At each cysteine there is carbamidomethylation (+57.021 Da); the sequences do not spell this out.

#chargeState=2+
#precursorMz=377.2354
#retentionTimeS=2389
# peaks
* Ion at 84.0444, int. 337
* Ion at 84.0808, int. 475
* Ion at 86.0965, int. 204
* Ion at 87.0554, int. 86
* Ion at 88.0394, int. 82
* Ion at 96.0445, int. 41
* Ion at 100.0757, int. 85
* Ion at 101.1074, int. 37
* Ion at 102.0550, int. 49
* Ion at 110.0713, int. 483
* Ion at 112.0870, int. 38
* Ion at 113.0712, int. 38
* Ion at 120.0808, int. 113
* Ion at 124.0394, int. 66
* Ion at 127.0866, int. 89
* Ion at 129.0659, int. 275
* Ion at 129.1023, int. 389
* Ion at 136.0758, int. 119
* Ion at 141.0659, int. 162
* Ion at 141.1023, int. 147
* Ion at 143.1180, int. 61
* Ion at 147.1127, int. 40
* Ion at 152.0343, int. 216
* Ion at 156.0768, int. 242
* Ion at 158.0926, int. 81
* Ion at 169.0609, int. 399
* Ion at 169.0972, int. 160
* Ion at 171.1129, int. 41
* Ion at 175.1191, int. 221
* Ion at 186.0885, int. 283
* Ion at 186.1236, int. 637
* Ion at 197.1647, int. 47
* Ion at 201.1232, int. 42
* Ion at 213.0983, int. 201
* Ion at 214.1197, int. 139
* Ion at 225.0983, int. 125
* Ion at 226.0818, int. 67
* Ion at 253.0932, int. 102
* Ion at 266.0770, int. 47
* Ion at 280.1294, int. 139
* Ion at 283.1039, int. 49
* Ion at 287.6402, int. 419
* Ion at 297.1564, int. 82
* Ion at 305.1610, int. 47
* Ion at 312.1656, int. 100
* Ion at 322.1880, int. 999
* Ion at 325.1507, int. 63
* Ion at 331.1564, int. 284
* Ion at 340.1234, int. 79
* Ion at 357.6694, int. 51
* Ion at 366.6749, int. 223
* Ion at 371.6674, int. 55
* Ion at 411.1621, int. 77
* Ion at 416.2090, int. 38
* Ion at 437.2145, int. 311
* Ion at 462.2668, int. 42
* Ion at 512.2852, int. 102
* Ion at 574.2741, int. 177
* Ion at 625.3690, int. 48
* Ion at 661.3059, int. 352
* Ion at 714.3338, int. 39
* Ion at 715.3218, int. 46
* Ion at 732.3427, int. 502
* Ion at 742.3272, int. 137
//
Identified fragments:
ion	m/z
y1+	156.0768
y2+	213.0983
y3+	312.1656
y5+	512.2852
y6+	625.3690
a1+	101.1074
imm K-NH3	84.0808
imm L/I	86.0965
imm H	110.0713
ID: KLSIVGH - fair, 80%

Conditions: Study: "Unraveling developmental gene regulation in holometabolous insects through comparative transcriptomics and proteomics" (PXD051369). Taxonomy: Bombyx mori. Sample conditions: material: whole animal; time: egg, freshly laid (white); stage: egg. Enzyme used for proteolysis: trypsin. Data were collected with HCD fragmentation on Orbitrap Exploris 480.